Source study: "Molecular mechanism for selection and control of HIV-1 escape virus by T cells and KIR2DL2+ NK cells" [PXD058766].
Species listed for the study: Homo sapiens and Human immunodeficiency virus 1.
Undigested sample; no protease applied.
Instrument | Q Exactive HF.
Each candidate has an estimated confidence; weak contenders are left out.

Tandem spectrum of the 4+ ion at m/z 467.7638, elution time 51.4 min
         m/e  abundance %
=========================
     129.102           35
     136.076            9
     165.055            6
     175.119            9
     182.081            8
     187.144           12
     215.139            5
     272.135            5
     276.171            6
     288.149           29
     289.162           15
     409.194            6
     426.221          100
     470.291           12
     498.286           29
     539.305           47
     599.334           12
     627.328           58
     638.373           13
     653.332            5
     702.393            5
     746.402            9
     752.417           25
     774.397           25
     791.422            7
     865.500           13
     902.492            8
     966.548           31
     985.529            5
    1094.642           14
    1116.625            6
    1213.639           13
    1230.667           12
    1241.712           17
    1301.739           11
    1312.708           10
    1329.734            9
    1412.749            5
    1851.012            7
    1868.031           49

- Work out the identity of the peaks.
  175.119 [y1 +R], 289.162 [y2 +N], 426.221 [y3 +H], 539.305 [y4 +L], 638.373 [y5 +V], 752.417 [y6 +N], 865.500 [y7 +L], 966.548 [y8 +T], 1094.642 [y9 +K], 1241.712 [y10 +F], 288.149 [b2 +RM], 498.286 [b4 +PL], 627.328 [b5 +E], 774.397 [b6 +F], 902.492 [b7 +K], 1116.625 [b9 +TL], 1230.667 [b10 +N], 1329.734 [b11 +V], 272.135 [y2-NH3], 409.194 [y3-NH3], 985.529 [b8-H2O], 1213.639 [b10-NH3], 1312.708 [b11-NH3], 470.291 [a4], 599.334 [a5], 746.402 [a6], 1301.739 [a11], 1868.031 [precursor], 187.144 [int TL-CO], 215.139 [int TL], 276.171 [int FK]

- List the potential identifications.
  RMPLEFKTLNVLHNR
Assignment confidence: confident

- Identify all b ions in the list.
  b2, b4, b5, b6, b7, b9, b10 and b11.

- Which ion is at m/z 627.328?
  For m/z 627.328, the assignment is b5: the first 5 residues (RMPLE), charge 1+.

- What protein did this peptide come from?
  CMP-N-acetylneuraminate-poly-alpha-2,8-sialyltransferase (ST8SIA4, Q92187, Homo sapiens), residues 332 to 346.

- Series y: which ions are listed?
  y1, y2, y3, y4, y5, y6, y7, y8, y9 and y10.